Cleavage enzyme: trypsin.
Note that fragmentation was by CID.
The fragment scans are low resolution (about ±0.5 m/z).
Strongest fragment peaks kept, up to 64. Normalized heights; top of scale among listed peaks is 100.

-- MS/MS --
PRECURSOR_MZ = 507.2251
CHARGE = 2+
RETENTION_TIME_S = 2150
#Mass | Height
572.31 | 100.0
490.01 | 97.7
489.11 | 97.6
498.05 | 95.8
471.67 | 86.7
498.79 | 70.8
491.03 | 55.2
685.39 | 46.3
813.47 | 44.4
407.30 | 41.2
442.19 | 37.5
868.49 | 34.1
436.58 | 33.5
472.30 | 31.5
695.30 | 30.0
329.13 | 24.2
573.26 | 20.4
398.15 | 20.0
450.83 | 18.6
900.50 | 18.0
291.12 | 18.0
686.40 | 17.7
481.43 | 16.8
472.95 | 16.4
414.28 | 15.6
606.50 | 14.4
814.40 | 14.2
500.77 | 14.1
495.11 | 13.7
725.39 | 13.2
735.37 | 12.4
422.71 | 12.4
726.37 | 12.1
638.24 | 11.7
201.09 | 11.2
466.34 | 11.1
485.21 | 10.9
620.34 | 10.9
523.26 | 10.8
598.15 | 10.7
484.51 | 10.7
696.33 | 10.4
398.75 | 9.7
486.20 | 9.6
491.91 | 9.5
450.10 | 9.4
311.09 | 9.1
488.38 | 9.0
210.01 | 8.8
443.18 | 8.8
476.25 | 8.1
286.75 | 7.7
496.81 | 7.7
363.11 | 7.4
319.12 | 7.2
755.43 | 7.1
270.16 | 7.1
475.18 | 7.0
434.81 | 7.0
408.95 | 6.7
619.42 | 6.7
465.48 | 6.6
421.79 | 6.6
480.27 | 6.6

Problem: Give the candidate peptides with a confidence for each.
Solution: GGGFGDSGFGR [firm]

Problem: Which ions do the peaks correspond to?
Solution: 291.12 (a4), 319.12 (b4), 421.79 (y8++), 498.05 (precursor-H2O++), 523.26 (y5), 638.24 (y6), 695.30 (y7), 696.33 (y7 M+1)

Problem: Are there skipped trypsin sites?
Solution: No, none.